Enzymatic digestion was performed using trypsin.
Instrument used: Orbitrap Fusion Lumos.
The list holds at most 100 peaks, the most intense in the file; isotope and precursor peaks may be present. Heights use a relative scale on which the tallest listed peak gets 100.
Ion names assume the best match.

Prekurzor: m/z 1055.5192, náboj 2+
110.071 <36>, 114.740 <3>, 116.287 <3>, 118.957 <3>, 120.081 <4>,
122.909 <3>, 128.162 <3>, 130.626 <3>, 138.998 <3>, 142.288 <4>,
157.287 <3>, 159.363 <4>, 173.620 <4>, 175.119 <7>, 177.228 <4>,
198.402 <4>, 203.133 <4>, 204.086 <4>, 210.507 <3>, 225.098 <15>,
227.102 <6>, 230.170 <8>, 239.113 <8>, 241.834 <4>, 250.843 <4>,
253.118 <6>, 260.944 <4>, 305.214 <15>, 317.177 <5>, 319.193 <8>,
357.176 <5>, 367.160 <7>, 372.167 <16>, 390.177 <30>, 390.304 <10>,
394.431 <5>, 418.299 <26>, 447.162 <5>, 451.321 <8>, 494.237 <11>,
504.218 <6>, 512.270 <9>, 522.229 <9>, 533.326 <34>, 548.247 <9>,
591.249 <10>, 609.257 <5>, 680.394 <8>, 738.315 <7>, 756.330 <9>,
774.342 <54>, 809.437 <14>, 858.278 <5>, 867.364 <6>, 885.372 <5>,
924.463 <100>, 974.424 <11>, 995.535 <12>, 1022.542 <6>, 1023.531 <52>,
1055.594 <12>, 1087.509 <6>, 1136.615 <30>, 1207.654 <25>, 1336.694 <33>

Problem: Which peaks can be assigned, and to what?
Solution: y2 at 253.12; y3 at 390.18; y5 at 548.25; y7 at 774.34; y9 at 974.42; y10 at 1087.51; b1 at 418.30; b2 at 533.33; b3 at 680.39; b4 at 809.44; b5 at 924.46; b6 at 1023.53; b7 at 1136.62; b8 at 1207.65; b9 at 1336.69; y3-H2O at 372.17; y7-H2O at 756.33; y8-H2O at 885.37; a1 at 390.30; a6 at 995.54; internal HS at 225.10; internal EP at 227.10; internal TH at 239.11; internal PEGTH at 522.23; imm. H at 110.07; imm. F at 120.08; intact tag at 305.21

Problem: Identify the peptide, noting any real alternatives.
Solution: [+304.2071]-IDFEDVIAEPEGTHSF
Assignment confidence: 0.99